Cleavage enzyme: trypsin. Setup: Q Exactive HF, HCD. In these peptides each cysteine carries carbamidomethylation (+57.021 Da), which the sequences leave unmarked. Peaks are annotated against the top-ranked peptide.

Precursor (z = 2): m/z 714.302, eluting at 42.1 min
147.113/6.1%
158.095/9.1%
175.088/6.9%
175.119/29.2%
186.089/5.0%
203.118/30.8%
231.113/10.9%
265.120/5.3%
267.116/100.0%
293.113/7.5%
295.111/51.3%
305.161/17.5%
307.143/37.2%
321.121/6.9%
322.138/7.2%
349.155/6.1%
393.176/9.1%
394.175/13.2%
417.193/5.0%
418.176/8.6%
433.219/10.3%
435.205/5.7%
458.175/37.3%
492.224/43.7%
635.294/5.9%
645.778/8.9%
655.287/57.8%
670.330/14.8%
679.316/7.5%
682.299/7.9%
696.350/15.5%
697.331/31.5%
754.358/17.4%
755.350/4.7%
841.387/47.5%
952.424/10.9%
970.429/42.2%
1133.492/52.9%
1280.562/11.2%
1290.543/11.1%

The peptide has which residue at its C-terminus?
K = lysine.

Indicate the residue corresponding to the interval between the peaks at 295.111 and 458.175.
The gap is 163.064, which matches tyrosine (Y), residue mass 163.063.

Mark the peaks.
y1 147.11, y2 307.14, y3 435.21, y4 492.22, y5 655.29, y6 754.36, y7 841.39, y8 970.43, y9 1133.49, y10 1280.56, b2 295.11, b3 458.18, y3-18 417.19, y3-17 418.18, y8-18 952.42, b2-64 231.11, b3-64 394.18, a2 267.12, precursor-64^2 682.30, int(GQ) 186.09, int(YE-28) 265.12, int(YE) 293.11

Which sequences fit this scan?
M[Oxidation]FYESVYGQCK 99%

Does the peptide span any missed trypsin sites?
Zero missed sites.

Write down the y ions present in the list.
y1, y2, y3, y4, y5, y6, y7, y8, y9 and y10.